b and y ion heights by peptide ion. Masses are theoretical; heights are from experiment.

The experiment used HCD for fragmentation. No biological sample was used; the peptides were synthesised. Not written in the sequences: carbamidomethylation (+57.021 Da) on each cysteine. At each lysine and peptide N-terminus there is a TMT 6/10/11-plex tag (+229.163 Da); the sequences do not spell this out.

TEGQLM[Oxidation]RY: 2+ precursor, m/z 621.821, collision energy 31
331.2179|285 "b1+"
460.2605|571 "b2+"
517.2819|285 "b3+"
531.2842|428 "b7++"
645.3405|999 "b4+"
758.4246|856 "b5+"
783.3818|285 "y6+"
905.4600|285 "b6+"

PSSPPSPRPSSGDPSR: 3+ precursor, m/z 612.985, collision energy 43
175.1190|260 "y1+"
262.1510|20 "y2+"
359.2037|999 "y3+"
414.2550|50 "b2+"
501.2870|180 "b3+"
518.2928|60 "b8++"
618.2842|10 "y6+"
668.8339|20 "y13++"
682.3620|10 "b12++"
705.3162|10 "y7+"
739.8755|350 "b13++"
782.4246|50 "b6+"
802.3690|70 "y8+"
831.9179|10 "b15++"
1055.5228|10 "y10+"

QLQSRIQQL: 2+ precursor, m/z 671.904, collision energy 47
132.1019|110 "y1+"
260.1605|40 "y2+"
358.2288|999 "b1+"
421.7559|100 "b5++"
471.3128|609 "b2+"
542.3273|20 "b7++"
599.3714|500 "b3+"
657.4042|60 "y5+"
686.4034|170 "b4+"
744.4363|100 "y6+"
872.4948|120 "y7+"
985.5789|60 "y8+"

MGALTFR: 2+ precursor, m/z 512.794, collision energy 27
175.1190|999 "y1+"
322.1874|60 "y2+"
361.2107|310 "b1+"
418.2321|60 "b2+"
423.2350|60 "y3+"
489.2693|250 "b3+"
536.3191|50 "y4+"
602.3533|450 "b4+"
664.3777|340 "y6+"
703.4010|649 "b5+"
850.4694|270 "b6+"